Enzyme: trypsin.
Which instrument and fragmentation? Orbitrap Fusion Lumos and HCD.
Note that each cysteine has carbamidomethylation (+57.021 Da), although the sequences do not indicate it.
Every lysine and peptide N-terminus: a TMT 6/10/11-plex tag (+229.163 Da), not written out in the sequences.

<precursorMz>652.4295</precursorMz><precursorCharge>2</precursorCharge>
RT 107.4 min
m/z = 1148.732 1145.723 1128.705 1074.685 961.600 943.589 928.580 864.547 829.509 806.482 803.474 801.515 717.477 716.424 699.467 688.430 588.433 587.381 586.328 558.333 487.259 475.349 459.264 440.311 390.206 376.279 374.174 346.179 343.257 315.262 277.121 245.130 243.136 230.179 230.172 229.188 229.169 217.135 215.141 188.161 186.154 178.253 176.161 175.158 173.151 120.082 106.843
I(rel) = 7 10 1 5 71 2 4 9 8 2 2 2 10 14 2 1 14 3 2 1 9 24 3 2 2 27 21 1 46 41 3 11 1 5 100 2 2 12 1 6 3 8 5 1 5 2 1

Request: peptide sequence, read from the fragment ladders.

Precursor at m/z 652.4295 and 2+, hence neutral mass 1302.844 Da.

y ions, from the C-terminus, starting at water plus a proton (19.018):
y1 376.279: +357.261 = K(+229.16)
y2 475.349: +99.070 = V
y3 588.433: +113.084 = L/I
y4 717.477: +129.044 = E
y5 864.547: +147.070 = F
y6 961.600: +97.053 = P
Going from the last y ion to the whole peptide (MH+): 342.25 = L/I with the terminal +229.16

In the b series, reading runs from the N-terminus and begins at a proton (1.007):
b1 343.257: +342.250 = L/I with the terminal +229.16
b2 440.311: +97.054 = P
b3 587.381: +147.070 = F
b4 716.424: +129.043 = E
b5 829.509: +113.085 = L/I
b6 928.580: +99.071 = V
What remains between the final b ion and the whole peptide (MH+, less water)? 357.26 = K(+229.16)

Calculated mass 1302.832 Da; matched peptide LPFEIVK. Note that the steps do not separate L from I.

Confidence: 99%
Peak labels: 120.082 (imm F), 215.141 (int. EI-CO), 217.135 (int. PF-CO), 230.172 (cleaved tag), 243.136 (int. EI), 245.130 (int. PF), 277.121 (int. FE), 315.262 (a_1), 343.257 (b_1), 374.174 (int. PFE), 376.279 (y_1), 390.206 (int. FEI), 440.311 (b_2), 475.349 (y_2), 487.259 (int. PFEI), 586.328 (int. PFEIV), 587.381 (b_3), 588.433 (y_3), 688.430 (a_4), 699.467 (y_4-H2O), 716.424 (b_4), 717.477 (y_4), 801.515 (a_5), 829.509 (b_5), 864.547 (y_5), 928.580 (b_6), 943.589 (y_6-H2O), 961.600 (y_6)